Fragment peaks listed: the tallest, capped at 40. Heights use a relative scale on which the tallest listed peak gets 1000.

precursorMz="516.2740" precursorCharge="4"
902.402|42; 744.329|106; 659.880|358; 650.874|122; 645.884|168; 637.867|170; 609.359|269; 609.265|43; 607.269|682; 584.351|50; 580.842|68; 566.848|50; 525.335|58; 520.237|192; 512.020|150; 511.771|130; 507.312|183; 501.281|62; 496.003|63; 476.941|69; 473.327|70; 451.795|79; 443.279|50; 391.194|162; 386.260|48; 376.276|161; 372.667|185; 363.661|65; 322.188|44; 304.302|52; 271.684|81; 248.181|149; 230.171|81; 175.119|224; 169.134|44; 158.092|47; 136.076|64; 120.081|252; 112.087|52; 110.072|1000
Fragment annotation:
- 175.119: y1 +R
- 391.194: y3 +SE
- 520.237: y4 +E
- 607.269: y5 +S
- 744.329: y6 +H
- 372.667: y6 2+
- 902.402: y8 +GT
- 386.260: b2 +(+229.16)-GV
- 271.684: b3 2+ +R
- 443.279: b6 2+ +PVF
- 507.312: b7 2+ +Q
- 580.842: b8 2+ +F
- 609.359: b9 2+ +G
- 659.880: b10 2+ +T
- 158.092: y1-NH3
- 363.661: y6-H2O 2+
- 525.335: b3-NH3
- 650.874: b10-H2O 2+
- 511.771: p-H2O 4+
- 512.020: p-NH3 4+
- 110.072: Imm-H
- 112.087: Imm-R-NH3
- 120.081: Imm-F
- 230.171: cleaved tag
Proposed peptide: (+229.16)-GVRPVFQFGTHSESER (99%)
Formula: C88[13C]4H141N26[15N]O27 | Cleavages seen: 11 of 15 | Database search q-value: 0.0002 | Protein: Lipid scramblase CLPTM1L (Clptm1l, A6JUX5) | Residues: 377-392 | Taxon: Rattus norvegicus | Observed mass: 2061.067 Da | Residues whose order the peaks leave open: G1-V2, P4-F6, S14-E15

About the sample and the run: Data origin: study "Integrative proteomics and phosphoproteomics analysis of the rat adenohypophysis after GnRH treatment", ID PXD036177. Sample species: Rattus norvegicus. Recorded for this sample: material: adenohypophysis; multiplexed conditions: negative control and GnRH (gonadorelin) treated. Protease for the digest: trypsin. Fragmentation was carried out by HCD, with Q Exactive HF as the instrument.